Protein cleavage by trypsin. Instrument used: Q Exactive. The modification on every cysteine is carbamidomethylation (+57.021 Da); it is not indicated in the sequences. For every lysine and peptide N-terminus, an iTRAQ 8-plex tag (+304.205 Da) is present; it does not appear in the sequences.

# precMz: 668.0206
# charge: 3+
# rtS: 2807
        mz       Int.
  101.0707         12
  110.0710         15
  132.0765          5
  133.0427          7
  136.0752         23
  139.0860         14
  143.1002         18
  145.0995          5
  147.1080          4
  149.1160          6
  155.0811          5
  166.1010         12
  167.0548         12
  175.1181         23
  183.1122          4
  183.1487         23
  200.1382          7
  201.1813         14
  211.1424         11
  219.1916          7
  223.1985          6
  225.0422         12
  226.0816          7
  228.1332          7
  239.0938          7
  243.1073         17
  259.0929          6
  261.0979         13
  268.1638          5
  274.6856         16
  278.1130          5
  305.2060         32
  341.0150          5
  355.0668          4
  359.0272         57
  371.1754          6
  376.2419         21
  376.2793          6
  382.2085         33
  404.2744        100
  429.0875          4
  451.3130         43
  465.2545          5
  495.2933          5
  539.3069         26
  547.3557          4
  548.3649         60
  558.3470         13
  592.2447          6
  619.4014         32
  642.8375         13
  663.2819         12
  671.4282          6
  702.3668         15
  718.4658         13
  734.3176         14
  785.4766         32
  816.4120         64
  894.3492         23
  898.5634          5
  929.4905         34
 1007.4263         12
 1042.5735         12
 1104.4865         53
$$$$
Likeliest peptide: VPGLNIPLCAAQCER
Assignment confidence: 99%
Close rivals: none found
PTMs: only the fixed ones; Share of listed intensity explained: 30%; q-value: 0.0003; Measured neutral mass: 2001.040 Da; Residues whose order the peaks leave open: P2-G3, Q12-E14
Peak identities:
Q immonium 101.07
C(cam) immonium 133.04
y1 175.12
internal PGL 268.16
a1 376.28
b1 404.27
b3 558.35
y4 592.24
y5 663.28
b4 671.43
y6 734.32
b5 785.48
y7 894.35
b6 898.56
y8 1007.43
y9 1104.49